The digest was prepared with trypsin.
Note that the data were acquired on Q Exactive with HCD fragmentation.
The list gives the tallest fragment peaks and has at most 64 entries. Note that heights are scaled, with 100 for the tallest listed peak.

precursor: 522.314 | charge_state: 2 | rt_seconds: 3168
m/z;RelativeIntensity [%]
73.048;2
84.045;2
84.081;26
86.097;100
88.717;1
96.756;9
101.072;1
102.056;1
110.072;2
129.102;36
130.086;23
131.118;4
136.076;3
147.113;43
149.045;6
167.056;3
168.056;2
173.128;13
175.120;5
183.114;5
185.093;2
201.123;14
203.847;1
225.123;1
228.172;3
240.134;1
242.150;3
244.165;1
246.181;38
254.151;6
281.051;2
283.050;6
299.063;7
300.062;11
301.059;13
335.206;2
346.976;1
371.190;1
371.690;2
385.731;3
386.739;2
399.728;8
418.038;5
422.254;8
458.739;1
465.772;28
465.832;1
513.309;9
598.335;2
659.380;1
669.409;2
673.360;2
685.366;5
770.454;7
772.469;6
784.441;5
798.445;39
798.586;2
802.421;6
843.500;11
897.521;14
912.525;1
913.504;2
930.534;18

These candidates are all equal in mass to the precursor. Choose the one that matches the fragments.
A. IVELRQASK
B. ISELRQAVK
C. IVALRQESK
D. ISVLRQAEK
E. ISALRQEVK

E.

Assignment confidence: 0.99
Explained peaks: 84.05 immonium E-18, 84.08 immonium K-17, 86.10 immonium L/I, 101.07 immonium Q, 102.06 immonium E, 129.10 y1-18, 130.09 y1-17, 147.11 y1, 173.13 a2, 183.11 b2-18, 201.12 b2, 228.17 y2-18, 244.17 a3, 246.18 y2, 254.15 b3-18, 335.21 b6(2+), 386.74 y6(2+), 399.73 b7(2+), 422.25 y7(2+), 465.77 y8(2+), 513.31 p-18(2+), 659.38 y5, 669.41 b6, 770.45 a7, 772.47 y6, 798.45 b7, 843.50 y7, 897.52 b8, 912.53 y8-18, 913.50 y8-17, 930.53 y8